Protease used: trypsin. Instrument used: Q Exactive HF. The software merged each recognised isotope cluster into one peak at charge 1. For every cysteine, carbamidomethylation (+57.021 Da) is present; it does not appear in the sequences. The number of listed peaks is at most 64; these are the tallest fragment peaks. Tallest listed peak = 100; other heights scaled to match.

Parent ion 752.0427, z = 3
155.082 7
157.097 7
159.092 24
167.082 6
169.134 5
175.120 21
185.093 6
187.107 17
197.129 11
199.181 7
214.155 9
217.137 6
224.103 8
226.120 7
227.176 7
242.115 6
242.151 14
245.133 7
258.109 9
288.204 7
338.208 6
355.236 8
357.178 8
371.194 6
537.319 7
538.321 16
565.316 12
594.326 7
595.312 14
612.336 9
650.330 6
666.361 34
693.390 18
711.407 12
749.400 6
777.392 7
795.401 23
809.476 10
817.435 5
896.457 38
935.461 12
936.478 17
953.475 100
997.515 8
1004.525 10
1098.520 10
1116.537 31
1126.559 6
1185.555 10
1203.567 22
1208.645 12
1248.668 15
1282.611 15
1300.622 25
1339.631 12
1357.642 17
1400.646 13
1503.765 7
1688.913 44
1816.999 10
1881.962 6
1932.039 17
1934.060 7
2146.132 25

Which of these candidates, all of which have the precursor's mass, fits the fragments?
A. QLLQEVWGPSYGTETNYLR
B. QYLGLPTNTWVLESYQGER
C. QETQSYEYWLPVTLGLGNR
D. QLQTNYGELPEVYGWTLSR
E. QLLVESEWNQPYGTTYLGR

Candidate A. b and y ion matches: 15 for A, 1 for B, 2 for C, 2 for D and 3 for E.

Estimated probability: 99%
Annotated peaks: 155.082 -> int GP, 157.097 -> int PS-28, 159.092 -> imm. W, 167.082 -> int PS-18, 175.120 -> y_1, 185.093 -> int PS, 199.181 -> int LL-28, 214.155 -> a_2, 224.103 -> int GPS-18, 227.176 -> int LL, 242.115 -> int GPS, 242.151 -> b_2, 258.109 -> int QE, 288.204 -> y_2, 338.208 -> b_3-17, 355.236 -> b_3, 357.178 -> int QEV, 371.194 -> int LQE, 565.316 -> y_4, 594.326 -> b_5-18, 595.312 -> b_5-17, 612.336 -> b_5, 666.361 -> y_5, 693.390 -> b_6-18, 711.407 -> b_6, 777.392 -> y_6-18, 795.401 -> y_6, 896.457 -> y_7, 935.461 -> y_8-18, 953.475 -> y_8, 1098.520 -> y_9-18, 1116.537 -> y_9, 1185.555 -> y_10-18, 1203.567 -> y_10, 1282.611 -> y_11-18, 1300.622 -> y_11, 1339.631 -> y_12-18, 1357.642 -> y_12